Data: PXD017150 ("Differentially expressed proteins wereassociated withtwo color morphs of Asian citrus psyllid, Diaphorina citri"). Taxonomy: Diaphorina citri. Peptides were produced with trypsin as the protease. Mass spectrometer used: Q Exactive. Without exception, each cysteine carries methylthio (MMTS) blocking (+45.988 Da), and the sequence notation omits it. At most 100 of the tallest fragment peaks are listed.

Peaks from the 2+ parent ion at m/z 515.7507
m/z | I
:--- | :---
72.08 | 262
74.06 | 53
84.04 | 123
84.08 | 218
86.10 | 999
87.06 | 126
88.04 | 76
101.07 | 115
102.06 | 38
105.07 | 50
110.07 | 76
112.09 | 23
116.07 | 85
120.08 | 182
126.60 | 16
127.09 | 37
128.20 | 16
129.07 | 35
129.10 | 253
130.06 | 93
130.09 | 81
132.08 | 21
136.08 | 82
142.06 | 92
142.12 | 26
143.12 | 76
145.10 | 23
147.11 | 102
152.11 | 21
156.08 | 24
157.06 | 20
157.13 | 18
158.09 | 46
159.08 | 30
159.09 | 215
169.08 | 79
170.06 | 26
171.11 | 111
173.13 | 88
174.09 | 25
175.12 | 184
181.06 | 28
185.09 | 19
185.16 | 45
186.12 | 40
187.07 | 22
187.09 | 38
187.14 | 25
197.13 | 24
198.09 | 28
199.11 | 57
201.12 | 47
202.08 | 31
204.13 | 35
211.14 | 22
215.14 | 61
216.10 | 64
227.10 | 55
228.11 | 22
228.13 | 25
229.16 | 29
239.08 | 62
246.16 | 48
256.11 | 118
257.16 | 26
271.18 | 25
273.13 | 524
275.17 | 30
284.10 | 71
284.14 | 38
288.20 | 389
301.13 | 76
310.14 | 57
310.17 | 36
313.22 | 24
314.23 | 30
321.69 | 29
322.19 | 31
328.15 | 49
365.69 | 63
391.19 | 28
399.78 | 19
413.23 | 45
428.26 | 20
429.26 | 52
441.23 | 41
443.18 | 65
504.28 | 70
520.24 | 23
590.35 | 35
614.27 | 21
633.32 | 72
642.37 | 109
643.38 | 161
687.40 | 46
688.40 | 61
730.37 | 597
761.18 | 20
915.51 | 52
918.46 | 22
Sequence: NWPETDIR - 99%
Modified residues: none
Monoisotopic mass: 1029.4880 Da
Precursor mass error: -1.1 ppm
Matched intensity: 49%
Protein: Malic enzyme (LOC103519110, A0A3Q0JD41)
Residues: 220-227
Order not shown by the fragments: N1-W2, T5-D6
Fragment assignments: 175.12 is y1, 288.20 is y2, 504.28 is y4, 633.32 is y5, 730.37 is y6, 365.69 is y6(2+), 301.13 is b2, 158.09 is y1-17, 271.18 is y2-17, 284.10 is b2-17, 87.06 is a1, 273.13 is a2, 199.11 is int. PE-28, 227.10 is int. PE, 310.14 is int. PET-18, 328.15 is int. PET, 443.18 is int. PETD, 74.06 is Imm-T, 84.04 is Imm-E-18, 86.10 is Imm-L/I, 88.04 is Imm-D, 102.06 is Imm-E, 112.09 is Imm-R-17, 159.09 is Imm-W